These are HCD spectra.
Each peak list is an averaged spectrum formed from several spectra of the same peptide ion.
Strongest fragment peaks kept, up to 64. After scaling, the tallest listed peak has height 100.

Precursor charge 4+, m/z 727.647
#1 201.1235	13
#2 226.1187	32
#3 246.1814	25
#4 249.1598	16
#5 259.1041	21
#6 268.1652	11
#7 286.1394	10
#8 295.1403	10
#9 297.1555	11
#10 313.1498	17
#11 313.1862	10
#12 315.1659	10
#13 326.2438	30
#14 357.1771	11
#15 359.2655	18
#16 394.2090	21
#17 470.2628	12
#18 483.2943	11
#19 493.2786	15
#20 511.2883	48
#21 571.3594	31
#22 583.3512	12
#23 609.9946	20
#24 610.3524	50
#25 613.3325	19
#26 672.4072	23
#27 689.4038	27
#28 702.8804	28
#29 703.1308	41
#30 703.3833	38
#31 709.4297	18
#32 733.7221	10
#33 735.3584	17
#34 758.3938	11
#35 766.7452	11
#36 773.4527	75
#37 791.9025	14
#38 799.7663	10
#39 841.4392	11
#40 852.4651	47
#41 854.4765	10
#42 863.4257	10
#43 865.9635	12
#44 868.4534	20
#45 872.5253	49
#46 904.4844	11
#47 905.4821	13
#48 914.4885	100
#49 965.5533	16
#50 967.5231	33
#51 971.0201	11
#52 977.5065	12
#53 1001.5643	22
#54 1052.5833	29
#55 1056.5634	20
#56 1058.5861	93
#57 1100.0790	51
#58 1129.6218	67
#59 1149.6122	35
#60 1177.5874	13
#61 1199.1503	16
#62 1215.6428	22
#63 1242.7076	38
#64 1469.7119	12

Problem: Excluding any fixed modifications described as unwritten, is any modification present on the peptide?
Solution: Yes, the following: carbamidomethylation on C23.

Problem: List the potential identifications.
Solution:
1. VPAGSVVVSGNLPSKDGKYSLYC(cam)AVIVK - very strong, 99%

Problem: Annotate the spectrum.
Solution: y2 246.1814; y3 359.2655; y6 689.4038; y7 852.4651; y8 965.5533; y9 1052.5833; y10 1215.6428; y13^2+ 758.3938; y15^2+ 865.9635; y16^2+ 914.4885; y16^3+ 609.9946; y19^2+ 1056.5634; y20^2+ 1100.0790; y20^3+ 733.7221; y21^2+ 1149.6122; y21^3+ 766.7452; y22^2+ 1199.1503; y22^3+ 799.7663; y26^3+ 904.4844; y27^4+ 702.8804; b3 268.1652; b6 511.2883; b7 610.3524; b8 709.4297; b11 967.5231; y16-H2O^2+ 905.4821; b5-H2O 394.2090; b6-H2O 493.2786; a6 483.2943; int(SL) 201.1235; int(PAG) 226.1187; int(SGN) 259.1041; int(PAGS) 313.1498; int(PSK) 313.1862; int(AGSV) 315.1659; int(PSKDGK) 613.3325; y27^4+ isotope 703.1308; y27^4+ 2nd isotope 703.3833